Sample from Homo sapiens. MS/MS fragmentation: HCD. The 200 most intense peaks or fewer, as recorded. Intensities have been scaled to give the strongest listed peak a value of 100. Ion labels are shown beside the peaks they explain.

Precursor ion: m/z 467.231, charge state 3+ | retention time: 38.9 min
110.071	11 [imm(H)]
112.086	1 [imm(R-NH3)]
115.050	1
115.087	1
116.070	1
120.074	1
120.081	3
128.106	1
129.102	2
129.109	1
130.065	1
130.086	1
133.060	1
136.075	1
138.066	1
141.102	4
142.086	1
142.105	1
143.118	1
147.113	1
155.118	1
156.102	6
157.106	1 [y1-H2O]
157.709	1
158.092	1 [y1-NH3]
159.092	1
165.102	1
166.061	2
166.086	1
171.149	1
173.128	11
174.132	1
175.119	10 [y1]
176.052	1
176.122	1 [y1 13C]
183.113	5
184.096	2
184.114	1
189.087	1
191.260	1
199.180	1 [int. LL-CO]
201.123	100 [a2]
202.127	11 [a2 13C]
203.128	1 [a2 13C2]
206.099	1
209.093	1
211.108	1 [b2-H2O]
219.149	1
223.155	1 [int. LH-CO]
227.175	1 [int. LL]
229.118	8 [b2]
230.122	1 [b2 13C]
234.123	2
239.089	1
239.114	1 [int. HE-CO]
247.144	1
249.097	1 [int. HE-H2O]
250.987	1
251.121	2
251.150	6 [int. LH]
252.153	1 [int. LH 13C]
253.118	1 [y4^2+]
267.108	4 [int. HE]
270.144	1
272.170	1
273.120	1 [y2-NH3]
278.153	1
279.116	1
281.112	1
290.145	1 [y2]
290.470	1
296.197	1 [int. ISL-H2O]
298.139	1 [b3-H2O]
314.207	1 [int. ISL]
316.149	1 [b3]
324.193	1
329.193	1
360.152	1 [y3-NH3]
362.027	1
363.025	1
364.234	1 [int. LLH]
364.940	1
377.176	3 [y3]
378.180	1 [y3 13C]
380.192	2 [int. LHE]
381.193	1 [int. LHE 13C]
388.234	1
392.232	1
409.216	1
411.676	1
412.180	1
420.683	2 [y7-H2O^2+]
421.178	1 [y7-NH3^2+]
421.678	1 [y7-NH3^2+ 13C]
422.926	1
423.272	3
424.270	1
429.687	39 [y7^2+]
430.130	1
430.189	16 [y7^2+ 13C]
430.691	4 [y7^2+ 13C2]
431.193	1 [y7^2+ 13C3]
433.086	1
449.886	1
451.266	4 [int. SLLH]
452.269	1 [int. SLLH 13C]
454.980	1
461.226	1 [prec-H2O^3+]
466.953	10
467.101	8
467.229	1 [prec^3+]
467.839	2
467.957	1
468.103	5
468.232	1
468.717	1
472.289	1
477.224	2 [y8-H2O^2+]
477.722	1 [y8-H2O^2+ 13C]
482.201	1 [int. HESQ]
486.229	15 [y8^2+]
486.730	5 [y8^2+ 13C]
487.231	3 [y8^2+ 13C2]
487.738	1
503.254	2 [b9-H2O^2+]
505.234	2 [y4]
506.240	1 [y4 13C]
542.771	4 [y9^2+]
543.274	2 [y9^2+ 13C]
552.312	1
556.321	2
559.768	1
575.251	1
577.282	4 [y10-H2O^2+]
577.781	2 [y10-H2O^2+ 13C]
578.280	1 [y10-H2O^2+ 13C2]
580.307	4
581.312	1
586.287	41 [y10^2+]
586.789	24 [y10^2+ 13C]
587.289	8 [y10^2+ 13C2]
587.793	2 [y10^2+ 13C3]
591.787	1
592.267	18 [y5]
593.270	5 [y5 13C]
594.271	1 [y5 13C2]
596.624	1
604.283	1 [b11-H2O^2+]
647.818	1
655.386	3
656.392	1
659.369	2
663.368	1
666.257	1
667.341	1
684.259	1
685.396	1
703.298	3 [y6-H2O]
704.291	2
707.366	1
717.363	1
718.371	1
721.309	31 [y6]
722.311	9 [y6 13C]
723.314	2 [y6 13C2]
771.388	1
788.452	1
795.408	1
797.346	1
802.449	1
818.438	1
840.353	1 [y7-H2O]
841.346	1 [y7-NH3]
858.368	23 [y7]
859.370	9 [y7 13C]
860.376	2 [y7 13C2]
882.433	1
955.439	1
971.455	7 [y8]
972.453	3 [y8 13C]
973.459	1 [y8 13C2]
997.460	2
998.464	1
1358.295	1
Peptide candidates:
  DISLLHESQSDR	0.99
PTMs: none; Elemental formula: C57H94N18O23; Share of listed intensity explained: 80%; Bonds covered: 10 of 11; Source protein: RING finger protein 11 (RNF11, Q9Y3C5); Residues: 12-23; Measured neutral mass: 1398.671 Da; Order not fixed by the main ion series: D1-I2